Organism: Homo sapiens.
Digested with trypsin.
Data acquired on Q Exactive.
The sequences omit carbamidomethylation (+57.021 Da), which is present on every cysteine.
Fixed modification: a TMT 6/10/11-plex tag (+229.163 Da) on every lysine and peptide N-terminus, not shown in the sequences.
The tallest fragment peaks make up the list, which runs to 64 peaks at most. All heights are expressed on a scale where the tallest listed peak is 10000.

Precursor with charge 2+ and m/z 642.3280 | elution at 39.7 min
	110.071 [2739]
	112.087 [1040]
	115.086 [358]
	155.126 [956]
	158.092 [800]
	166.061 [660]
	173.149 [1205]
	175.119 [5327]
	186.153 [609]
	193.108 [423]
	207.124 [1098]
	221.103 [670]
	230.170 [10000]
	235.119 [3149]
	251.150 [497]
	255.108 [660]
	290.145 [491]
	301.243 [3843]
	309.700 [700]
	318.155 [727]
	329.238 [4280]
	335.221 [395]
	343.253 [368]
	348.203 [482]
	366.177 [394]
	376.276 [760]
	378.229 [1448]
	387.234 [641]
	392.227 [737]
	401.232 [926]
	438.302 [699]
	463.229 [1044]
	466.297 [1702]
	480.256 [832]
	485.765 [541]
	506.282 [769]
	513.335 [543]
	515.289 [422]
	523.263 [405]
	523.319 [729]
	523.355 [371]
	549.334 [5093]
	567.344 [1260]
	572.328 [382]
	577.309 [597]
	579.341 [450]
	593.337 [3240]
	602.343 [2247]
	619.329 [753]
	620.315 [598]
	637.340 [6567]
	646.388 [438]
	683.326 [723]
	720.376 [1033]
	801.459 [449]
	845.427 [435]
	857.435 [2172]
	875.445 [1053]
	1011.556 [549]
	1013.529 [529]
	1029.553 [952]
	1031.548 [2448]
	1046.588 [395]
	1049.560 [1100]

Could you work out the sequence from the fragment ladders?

The neutral mass of the precursor (m/z 642.3280, 2+) is 1282.641 Da.

y-ion ladder, read starting at the C-terminus, from H2O plus a proton (19.018):
y1 175.119: +156.101 = R
y2 290.145: +115.026 = D
y? 637.340: +347.195 = an unassigned stretch
Remaining mass between the last y ion and MH+: 646.31 = an unassigned stretch

b series | from N-terminus | start H+ (1.007):
b1 329.238: +328.231 = V with the terminal +229.16
b2 466.297: +137.059 = H

Across the two ladders, b 466.297 to the complement of y 637.340: 181.02 = T(+79.97)

That gives VHT(ph)[347.195]DR; these steps do not settle the rest.

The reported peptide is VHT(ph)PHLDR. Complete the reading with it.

347.195: PHL, 347.196 by calculation
Calculated mass 1282.639 Da; observed 1282.641 Da.

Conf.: confident
Peak identities:
immonium H: 110.071
immonium R-NH3: 112.087
y1-NH3: 158.092
y1: 175.119
internal PH-CO: 207.124
tag ion: 230.170
internal PH: 235.119
internal HL: 251.150
y2: 290.145
a1: 301.243
b1: 329.238
internal PHL: 348.203
internal HLD: 366.177
b5-H3PO4^2+: 392.227
a2: 438.302
internal PHLD: 463.229
b2: 466.297
b7-H3PO4^2+: 506.282
y4-NH3: 523.263
b3-H3PO4: 549.334
parent-H3PO4^2+: 593.337
y5-H2O: 619.329
y5-NH3: 620.315
y5: 637.340
b4-H3PO4: 646.388
y6-H3PO4: 720.376
y7-H3PO4: 857.435
b7-H3PO4: 1011.556